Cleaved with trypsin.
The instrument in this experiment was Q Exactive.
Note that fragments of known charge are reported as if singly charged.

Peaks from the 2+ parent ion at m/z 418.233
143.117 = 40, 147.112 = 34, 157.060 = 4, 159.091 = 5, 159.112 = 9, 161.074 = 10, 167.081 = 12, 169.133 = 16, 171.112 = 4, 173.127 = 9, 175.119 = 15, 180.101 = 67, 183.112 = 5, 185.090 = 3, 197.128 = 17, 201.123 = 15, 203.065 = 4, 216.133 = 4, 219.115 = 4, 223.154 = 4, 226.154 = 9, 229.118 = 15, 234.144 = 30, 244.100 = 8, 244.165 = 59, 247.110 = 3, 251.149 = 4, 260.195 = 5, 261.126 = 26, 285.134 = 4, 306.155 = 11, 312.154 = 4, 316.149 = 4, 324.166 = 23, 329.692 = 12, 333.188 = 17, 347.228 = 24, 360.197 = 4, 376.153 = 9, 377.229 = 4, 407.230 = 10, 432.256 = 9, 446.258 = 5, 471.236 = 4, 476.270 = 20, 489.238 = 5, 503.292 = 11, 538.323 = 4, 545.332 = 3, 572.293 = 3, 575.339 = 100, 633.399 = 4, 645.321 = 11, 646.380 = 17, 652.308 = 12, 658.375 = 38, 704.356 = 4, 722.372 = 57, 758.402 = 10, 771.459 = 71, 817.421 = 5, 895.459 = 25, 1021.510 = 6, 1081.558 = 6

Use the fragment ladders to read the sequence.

The neutral mass is 834.451 Da for the 2+ precursor at m/z 418.233.

y ladder, starting at 19.018 for water plus a proton, read from the C-terminus:
y1 147.112: +128.094 = K
y2 234.144: +87.032 = S
y3 347.228: +113.084 = L/I
y4 476.270: +129.042 = E
y5 575.339: +99.069 = V
y6 722.372: +147.033 = M(+15.99)
Interval from the last y ion to the full peptide (MH+): 113.09 = L/I

b-ion series, N-terminus onward, starting at 1.007 (a proton):
b2 261.126: +260.119 = maybe L/I + M(+15.99), or P + Y; order not shown
b3 360.197: +99.071 = V
b4 489.238: +129.041 = E
From the final b ion to the whole peptide (MH+ minus water): 328.21 = a stretch that the mass alone does not identify

Match = LM(+15.99)VELSK, mass (calc.) = 834.452 Da. Caveat: nothing in these steps tells L from I.

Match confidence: almost certain, 98%
Marked peaks:
ion	m/z
y1	147.112
b2-CH4SO	197.128
y2-H2O	216.133
y2	234.144
b2	261.126
y3	347.228
b3	360.197
M(+15.99)VE internal	376.153
y4	476.270
b4	489.238
b5-CH4SO	538.323
y5	575.339
y6-CH4SO	658.375
y6	722.372